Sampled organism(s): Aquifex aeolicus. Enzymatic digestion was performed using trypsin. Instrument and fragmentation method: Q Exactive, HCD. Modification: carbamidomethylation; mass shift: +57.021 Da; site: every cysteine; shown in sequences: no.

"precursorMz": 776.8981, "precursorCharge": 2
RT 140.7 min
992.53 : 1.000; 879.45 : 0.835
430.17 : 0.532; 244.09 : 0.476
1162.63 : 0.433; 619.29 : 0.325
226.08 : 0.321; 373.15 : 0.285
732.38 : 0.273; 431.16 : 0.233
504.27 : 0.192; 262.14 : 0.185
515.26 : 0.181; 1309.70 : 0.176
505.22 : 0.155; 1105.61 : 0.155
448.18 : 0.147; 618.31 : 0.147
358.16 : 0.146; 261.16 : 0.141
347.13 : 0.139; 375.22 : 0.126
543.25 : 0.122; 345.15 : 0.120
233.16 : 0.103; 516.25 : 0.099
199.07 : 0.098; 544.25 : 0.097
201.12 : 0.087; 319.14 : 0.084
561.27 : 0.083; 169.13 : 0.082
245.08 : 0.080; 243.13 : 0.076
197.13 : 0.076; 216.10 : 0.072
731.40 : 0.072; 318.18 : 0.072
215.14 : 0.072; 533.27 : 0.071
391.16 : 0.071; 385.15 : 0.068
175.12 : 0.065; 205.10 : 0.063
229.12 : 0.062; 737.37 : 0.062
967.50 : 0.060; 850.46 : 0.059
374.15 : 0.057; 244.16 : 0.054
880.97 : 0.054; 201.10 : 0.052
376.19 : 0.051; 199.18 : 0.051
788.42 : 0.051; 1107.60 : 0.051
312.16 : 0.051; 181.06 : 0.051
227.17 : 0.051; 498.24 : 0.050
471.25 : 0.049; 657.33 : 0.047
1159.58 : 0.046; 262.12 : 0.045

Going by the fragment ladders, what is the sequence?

The precursor m/z of 776.8981 at charge 2+ translates to a neutral mass of 1551.782 Da.

From the C-terminus, the y series, with water plus one proton (19.018) as its origin:
y2 262.14: +243.12 = tentatively D + K, or R + S, order unknown
y3 375.22: +113.08 = L/I
y4 504.27: +129.05 = E
y5 619.29: +115.02 = D
y6 732.38: +113.09 = L/I
y7 879.45: +147.07 = F
y8 992.53: +113.08 = L/I
y9 1105.61: +113.08 = L/I
y10 1162.63: +57.02 = G
y11 1309.70: +147.07 = F
Step from the final y ion to the whole peptide (MH+): 243.09 = tentatively D + Q, or E + N, or G + W, order unknown

b-ion series, N-terminus onward, starting at 1.007 (a proton):
b2 244.09: +243.08 = tentatively D + Q, or E + N, or G + W, order unknown
b3 391.16: +147.07 = F
b4 448.18: +57.02 = G
b5 561.27: +113.09 = L/I

Combined: [243.08 Da]FGLLFLDEL[243.12 Da]. These steps give only the mass of each gap. Read L as L or I.

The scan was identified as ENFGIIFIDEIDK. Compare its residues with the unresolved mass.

Gap 243.08 -> EN (243.086)
Gap 243.12 -> DK (243.122)
Whole peptide: calculated 1551.782 Da, measured 1551.782.

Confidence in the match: 99%
Fragment ions:
199.18: internal II-CO
201.12: internal ID-CO
205.10: internal FG
215.14: internal EI-CO
216.10: a2
226.08: b2-H2O
227.17: internal II
229.12: internal ID
233.16: internal IF-CO
243.13: internal EI
244.09: b2
245.08: internal DE
261.16: internal IF
262.12: internal NF
262.14: y2
318.18: internal FGI
319.14: internal NFG
358.16: internal IDE
373.15: b3-H2O
375.22: y3
376.19: internal FID
391.16: b3
430.17: b4-H2O
431.16: b4-NH3
448.18: b4
471.25: internal IDEI
504.27: y4
533.27: a5
543.25: b5-H2O
561.27: b5
619.29: y5
732.38: y6
879.45: y7
992.53: y8
1105.61: y9
1162.63: y10
1309.70: y11